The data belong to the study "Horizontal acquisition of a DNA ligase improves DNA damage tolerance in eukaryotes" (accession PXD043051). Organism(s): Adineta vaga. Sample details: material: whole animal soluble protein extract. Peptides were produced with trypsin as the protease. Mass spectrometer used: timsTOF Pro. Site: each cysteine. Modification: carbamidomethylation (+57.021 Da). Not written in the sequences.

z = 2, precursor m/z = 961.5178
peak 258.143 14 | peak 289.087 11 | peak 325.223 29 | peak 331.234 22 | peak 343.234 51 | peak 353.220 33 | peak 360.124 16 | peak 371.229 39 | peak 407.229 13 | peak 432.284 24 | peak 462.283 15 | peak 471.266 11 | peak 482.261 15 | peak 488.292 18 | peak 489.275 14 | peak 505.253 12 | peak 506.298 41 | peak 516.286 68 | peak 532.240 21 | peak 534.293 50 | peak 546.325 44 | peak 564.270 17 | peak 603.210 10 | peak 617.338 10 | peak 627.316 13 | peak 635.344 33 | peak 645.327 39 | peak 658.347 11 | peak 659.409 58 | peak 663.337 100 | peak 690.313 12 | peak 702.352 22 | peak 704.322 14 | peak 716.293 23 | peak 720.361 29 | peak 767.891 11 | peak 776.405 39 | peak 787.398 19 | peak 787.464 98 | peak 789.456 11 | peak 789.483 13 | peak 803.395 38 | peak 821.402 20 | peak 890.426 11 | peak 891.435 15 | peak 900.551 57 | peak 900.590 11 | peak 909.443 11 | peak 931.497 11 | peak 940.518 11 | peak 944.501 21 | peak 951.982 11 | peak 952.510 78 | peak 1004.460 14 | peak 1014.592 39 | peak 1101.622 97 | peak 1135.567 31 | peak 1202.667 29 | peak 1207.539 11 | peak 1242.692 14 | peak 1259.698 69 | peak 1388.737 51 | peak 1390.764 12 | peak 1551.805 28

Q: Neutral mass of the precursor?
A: 1921.021 Da = 2 × (m/z − 1.00728).

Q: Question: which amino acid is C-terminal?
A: The residue is lysine (K).

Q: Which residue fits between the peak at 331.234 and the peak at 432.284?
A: Taking the difference yields 101.050, in agreement with threonine (T), residue mass 101.048.

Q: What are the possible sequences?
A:
* VGTIYEGTSNIQLNTIAK, probability 98%

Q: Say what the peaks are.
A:
331.23: y3
432.28: y4
546.33: y5
659.41: y6
787.46: y7
900.55: y8
1014.59: y9
1101.62: y10
1202.67: y11
1259.70: y12
1388.74: y13
1551.81: y14
776.41: y14(2+)
258.14: b3
371.23: b4
534.29: b5
663.34: b6
720.36: b7
821.40: b8
1135.57: b11
767.89: y14-NH3(2+)
353.22: b4-H2O
516.29: b5-H2O
645.33: b6-H2O
702.35: b7-H2O
803.40: b8-H2O
890.43: b9-H2O
1004.46: b10-H2O
343.23: a4
506.30: a5
635.34: a6
952.51: precursor-H2O(2+)

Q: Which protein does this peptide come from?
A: Short/branched chain specific acyl-CoA dehydrogenase, mitochondrial (XAT740_LOCUS26098, A0A814ZSW0, Adineta ricciae), residues 1051 to 1068 (shared; other genes: 6).

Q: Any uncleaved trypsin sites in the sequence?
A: It has none.

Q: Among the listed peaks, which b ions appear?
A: b3, b4, b5, b6, b7, b8 and b11.